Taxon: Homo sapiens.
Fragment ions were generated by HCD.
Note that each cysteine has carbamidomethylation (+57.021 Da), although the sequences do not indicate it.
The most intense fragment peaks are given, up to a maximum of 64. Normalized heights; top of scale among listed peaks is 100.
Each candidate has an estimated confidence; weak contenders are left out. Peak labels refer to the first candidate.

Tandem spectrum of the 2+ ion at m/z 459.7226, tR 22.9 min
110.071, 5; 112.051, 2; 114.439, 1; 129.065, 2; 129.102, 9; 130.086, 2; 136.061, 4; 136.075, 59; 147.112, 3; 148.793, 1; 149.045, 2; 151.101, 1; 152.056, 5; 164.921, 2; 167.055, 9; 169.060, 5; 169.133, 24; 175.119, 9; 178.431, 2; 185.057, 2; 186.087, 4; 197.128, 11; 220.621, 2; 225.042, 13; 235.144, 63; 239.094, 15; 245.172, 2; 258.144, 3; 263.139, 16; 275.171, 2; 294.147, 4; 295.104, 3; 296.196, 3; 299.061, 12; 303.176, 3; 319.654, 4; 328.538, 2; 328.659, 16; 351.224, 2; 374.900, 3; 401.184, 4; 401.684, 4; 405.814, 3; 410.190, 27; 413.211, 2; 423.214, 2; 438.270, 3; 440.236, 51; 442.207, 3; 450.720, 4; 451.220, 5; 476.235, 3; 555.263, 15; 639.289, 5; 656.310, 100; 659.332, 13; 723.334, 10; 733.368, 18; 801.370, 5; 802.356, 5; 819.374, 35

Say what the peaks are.
immonium H (110.071), immonium Y (136.075), y1 (175.119), a2 (235.144), b2 (263.139), y2 (303.176), y5-H2O++ (319.654), y5++ (328.659), y6-H2O++ (401.184), y6-H2O++ iso1 (401.684), y6++ (410.190), y3 (440.236), precursor-H2O++ (450.720), y4 (555.263), y5-NH3 (639.289), y5 (656.310), y6-H2O (801.370), y6 (819.374)

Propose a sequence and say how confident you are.
VYTDHQR
Estimated confidence: 0.99
Alternative assignments: -

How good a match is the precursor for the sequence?
Theory gives m/z 459.7250; the error is then -5.3 ppm.

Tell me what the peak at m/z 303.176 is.
m/z 303.176 corresponds to y2, i.e. the last 2 residues (QR), charge 1+.

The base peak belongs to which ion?
m/z 656.310 is due to y5, that is, the last 5 residues (TDHQR), charge 1+.